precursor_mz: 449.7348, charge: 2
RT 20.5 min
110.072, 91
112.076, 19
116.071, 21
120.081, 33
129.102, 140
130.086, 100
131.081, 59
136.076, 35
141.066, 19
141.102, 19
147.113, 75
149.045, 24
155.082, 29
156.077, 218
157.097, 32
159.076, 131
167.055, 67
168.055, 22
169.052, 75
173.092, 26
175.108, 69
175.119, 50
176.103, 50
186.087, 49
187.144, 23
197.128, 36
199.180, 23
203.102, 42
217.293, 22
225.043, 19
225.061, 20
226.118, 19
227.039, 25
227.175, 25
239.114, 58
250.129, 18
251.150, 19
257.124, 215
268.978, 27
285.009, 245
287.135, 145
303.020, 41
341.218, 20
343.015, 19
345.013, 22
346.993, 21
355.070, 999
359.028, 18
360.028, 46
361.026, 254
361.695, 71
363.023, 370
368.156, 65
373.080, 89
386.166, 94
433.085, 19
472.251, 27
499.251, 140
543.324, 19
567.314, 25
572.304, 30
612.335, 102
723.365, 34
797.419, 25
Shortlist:
1. TGQIIETH (prob. 99%)
Formula: C38H63N11O14; Error: -0.6 ppm; Intensity explained: 30%; Backbone bonds with an ion: 7 of 7; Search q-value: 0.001; From protein: Tryptophan synthase (A0A0F7SQ36); Protein positions: 561-568; Taxon: Phaffia rhodozyma; Observed mass: 897.455 Da; Order not fixed by the main ion series: none
Ion assignments:
ion	m/z
imm H	110.072
a2	131.081
b2-H2O	141.066
y1	156.077
b2	159.076
y2-H2O	239.114
y4++	250.129
y2	257.124
b3	287.135
y6-H2O++	361.695
y3-H2O	368.156
y3	386.166
y4	499.251
y5	612.335
y6-NH3	723.365
y7	797.419

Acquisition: Organism(s): Phaffia rhodozyma. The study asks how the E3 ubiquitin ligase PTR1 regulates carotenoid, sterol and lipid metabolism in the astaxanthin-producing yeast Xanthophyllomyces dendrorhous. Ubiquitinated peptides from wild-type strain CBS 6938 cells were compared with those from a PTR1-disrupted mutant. The sample: strain: CBS 6938; material: cells; time: 12 h culture; extract: K-ε-GG ubiquitin remnant peptide enrichment. Digestion of the proteins employed trypsin. Instrument: Q Exactive HF-X, HCD.